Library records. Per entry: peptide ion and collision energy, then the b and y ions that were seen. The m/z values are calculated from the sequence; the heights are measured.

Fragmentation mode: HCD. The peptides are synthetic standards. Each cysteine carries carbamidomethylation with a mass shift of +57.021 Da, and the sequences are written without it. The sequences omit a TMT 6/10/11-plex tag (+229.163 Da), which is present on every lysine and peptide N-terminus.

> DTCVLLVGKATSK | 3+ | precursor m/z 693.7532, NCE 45
345.197 0.54 [b(1)]
376.276 0.41 [y(1)]
446.245 0.28 [b(2)]
463.308 0.23 [y(2)]
496.829 0.03 [y(5)++]
525.340 0.12 [y(6)++]
564.355 0.28 [y(3)]
574.874 0.09 [y(7)++]
606.275 0.90 [b(3)]
631.416 0.06 [y(8)++]
635.393 0.31 [y(4)]
687.958 0.04 [y(9)++]
705.344 0.91 [b(4)]
722.934 0.07 [b(9)++]
758.452 0.02 [b(10)++]
818.428 1.00 [b(5)]
931.512 0.55 [b(6)]
1030.580 0.17 [b(7)]
1049.672 0.18 [y(6)]
1087.602 0.06 [b(8)]
1148.740 0.10 [y(7)]
1261.824 0.06 [y(8)]
1374.908 0.03 [y(9)]

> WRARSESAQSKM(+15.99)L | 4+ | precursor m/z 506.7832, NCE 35
132.102 0.06 [y(1)]
279.137 0.13 [y(2)]
339.193 0.08 [b(6)+++]
368.203 0.06 [b(7)+++]
391.882 0.07 [b(8)+++]
400.248 0.02 [b(4)++]
426.247 0.06 [y(5)++]
434.569 0.44 [b(9)+++]
463.579 0.23 [b(10)+++]
508.285 0.04 [b(6)++]
551.801 0.06 [b(7)++]
582.665 1.00 [b(11)+++]
587.320 0.22 [b(8)++]
631.677 0.15 [b(12)+++]
636.395 0.06 [y(3)]
651.349 0.20 [b(9)++]
694.865 0.05 [b(10)++]
723.427 0.07 [y(4)]

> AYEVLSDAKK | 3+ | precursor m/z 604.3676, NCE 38
301.207 0.29 [b(1)]
367.270 0.04 [y(2)++]
376.276 0.59 [y(1)]
402.789 1.00 [y(3)++]
460.302 0.09 [y(4)++]
464.271 0.11 [b(2)]
503.818 0.06 [y(5)++]
560.361 0.08 [y(6)++]
593.313 0.28 [b(3)]
609.895 0.17 [y(7)++]
674.416 0.13 [y(8)++]
692.382 0.24 [b(4)]
718.414 0.11 [b(9)++]
755.948 0.24 [y(9)++]
805.466 0.10 [b(5)]
892.498 0.04 [b(6)]
1006.630 0.09 [y(5)]
1007.525 0.26 [b(7)]
1119.714 0.06 [y(6)]

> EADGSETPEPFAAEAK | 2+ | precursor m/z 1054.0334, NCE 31
359.213 0.23 [b(1)]
376.276 0.31 [y(1)]
430.250 0.16 [b(2)]
447.313 0.43 [y(2)]
545.277 1.00 [b(3)]
576.355 0.23 [y(3)]
602.298 0.07 [b(4)]
647.393 0.24 [y(4)]
689.330 0.14 [b(5)]
718.430 0.16 [y(5)]
818.373 0.43 [b(6)]
865.498 0.05 [y(6)]
874.931 0.01 [y(15)++]
919.421 0.69 [b(7)]
962.551 0.61 [y(7)]
1091.593 0.05 [y(8)]
1145.516 0.42 [b(9)]
1188.646 0.67 [y(9)]
1242.569 0.01 [b(10)]
1289.694 0.21 [y(10)]
1389.637 0.07 [b(11)]
1418.736 0.06 [y(11)]
1460.674 0.08 [b(12)]
1505.769 0.05 [y(12)]
1531.711 0.07 [b(13)]
1562.790 0.33 [y(13)]
1660.754 0.11 [b(14)]
1677.817 0.05 [y(14)]
1731.791 0.06 [b(15)]
1748.854 0.06 [y(15)]

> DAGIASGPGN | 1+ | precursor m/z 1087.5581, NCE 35
133.061 0.01 [y(1)]
190.082 0.02 [y(2)]
287.135 0.22 [y(3)]
344.156 0.12 [y(4)]
345.197 0.45 [b(1)]
416.234 0.26 [b(2)]
431.188 0.06 [y(5)]
473.256 0.92 [b(3)]
502.226 0.04 [y(6)]
586.340 1.00 [b(4)]
657.377 0.78 [b(5)]
743.368 0.01 [y(9)]
744.409 0.45 [b(6)]
801.430 0.34 [b(7)]
898.483 0.03 [b(8)]
955.505 0.08 [b(9)]

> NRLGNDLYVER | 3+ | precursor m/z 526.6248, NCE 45
175.119 0.52 [y(1)]
250.661 0.06 [b(2)++]
304.162 0.09 [y(2)]
335.714 0.02 [b(4)++]
344.213 0.10 [b(1)]
392.735 0.06 [b(5)++]
403.230 0.14 [y(3)]
450.248 1.00 [b(6)++]
506.790 0.12 [b(7)++]
566.293 0.20 [y(4)]
588.322 0.06 [b(8)++]
670.420 0.02 [b(4)]
679.377 0.19 [y(5)]
702.378 0.02 [b(10)++]
784.463 0.02 [b(5)]
794.404 0.04 [y(6)]
899.490 0.15 [b(6)]
908.447 0.02 [y(7)]
965.469 0.09 [y(8)]
1012.574 0.04 [b(7)]
1078.553 0.04 [y(9)]
1175.637 0.01 [b(8)]

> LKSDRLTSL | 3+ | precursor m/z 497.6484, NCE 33
132.102 0.22 [y(1)]
219.134 0.37 [y(2)]
320.182 0.04 [y(3)]
343.254 0.08 [b(1)]
350.760 0.15 [b(2)++]
394.276 0.08 [b(3)++]
433.266 0.07 [y(4)]
451.789 1.00 [b(4)++]
529.840 0.03 [b(5)++]
574.845 0.24 [y(8)++]
589.367 0.34 [y(5)]
636.906 0.05 [b(7)++]
791.426 0.06 [y(7)]

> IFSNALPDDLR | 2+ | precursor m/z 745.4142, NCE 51
175.119 0.80 [y(1)]
288.203 1.00 [y(2)]
308.158 0.01 [y(5)++]
343.254 0.38 [b(1)]
403.230 0.10 [y(3)]
490.323 0.19 [b(2)]
577.355 0.18 [b(3)]
615.310 0.03 [y(5)]
691.398 0.28 [b(4)]
762.435 0.05 [b(5)]

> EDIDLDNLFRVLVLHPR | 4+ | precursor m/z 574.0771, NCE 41
175.119 0.22 [y(1)]
205.119 0.07 [y(3)++]
261.661 0.02 [y(4)++]
272.172 0.39 [y(2)]
359.213 0.14 [b(1)]
409.231 0.20 [y(3)]
474.240 1.00 [b(2)]
522.315 0.22 [y(4)]
531.319 0.04 [y(13)+++]
568.856 0.19 [y(9)++]
587.324 0.24 [b(3)]
621.383 0.18 [y(5)]
625.398 0.16 [y(10)++]
682.420 0.34 [y(11)++]
702.351 0.89 [b(4)]
730.883 0.13 [b(10)++]
734.467 0.10 [y(6)]
739.933 0.30 [y(12)++]
780.417 0.09 [b(11)++]
796.475 0.08 [y(13)++]
815.435 0.06 [b(5)]
833.536 0.08 [y(7)]
836.959 0.11 [b(12)++]
853.989 0.06 [y(14)++]
886.493 0.04 [b(13)++]
930.462 0.09 [b(6)]
1044.505 0.05 [b(7)]

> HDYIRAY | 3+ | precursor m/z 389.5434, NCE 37
182.081 0.15 [y(1)]
184.118 0.89 [b(1)++]
241.632 0.29 [b(2)++]
253.118 0.07 [y(2)]
323.163 0.04 [b(3)++]
367.229 0.87 [b(1)]
409.219 0.54 [y(3)]
457.756 0.04 [b(5)++]
482.256 0.98 [b(2)]
522.303 1.00 [y(4)]
645.319 0.16 [b(3)]
685.367 0.34 [y(5)]
758.403 0.02 [b(4)]
800.394 0.13 [y(6)]

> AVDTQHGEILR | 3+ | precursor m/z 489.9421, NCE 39
175.119 0.46 [y(1)]
288.203 0.09 [y(2)]
301.207 0.29 [b(1)]
362.709 0.46 [y(6)++]
400.276 0.33 [b(2)]
401.287 0.26 [y(3)]
441.238 0.07 [b(6)++]
469.748 0.09 [b(7)++]
477.262 0.03 [y(8)++]
515.303 0.99 [b(3)]
530.330 0.14 [y(4)]
534.270 0.12 [b(8)++]
534.775 0.07 [y(9)++]
587.351 1.00 [y(5)]
616.350 0.26 [b(4)]
724.410 0.32 [y(6)]
744.409 0.24 [b(5)]
852.469 0.01 [y(7)]
1068.543 0.01 [y(9)]

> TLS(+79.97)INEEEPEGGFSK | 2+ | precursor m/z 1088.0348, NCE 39
331.218 0.87 [b(1)]
376.276 0.89 [y(1)]
444.302 0.43 [b(2)]
463.308 0.50 [y(2)]
610.376 0.16 [y(3)]
667.398 0.18 [y(4)]
724.419 0.54 [y(5)]
853.462 0.08 [y(6)]
950.514 1.00 [y(7)]
1079.557 0.15 [y(8)]
1208.600 0.10 [y(9)]
1337.642 0.04 [y(10)]
1451.685 0.06 [y(11)]

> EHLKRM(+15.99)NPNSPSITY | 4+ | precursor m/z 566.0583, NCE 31
182.081 1.00 [y(1)]
283.129 0.70 [y(2)]
359.213 0.02 [b(1)]
532.301 0.04 [b(9)+++]
561.312 0.16 [b(10)+++]
593.663 0.04 [b(11)+++]
622.673 0.87 [b(12)+++]
660.368 0.52 [b(13)+++]
692.400 0.01 [b(7)++]
694.051 0.24 [b(14)+++]
841.464 0.02 [b(10)++]
933.506 0.12 [b(12)++]
990.048 0.02 [b(13)++]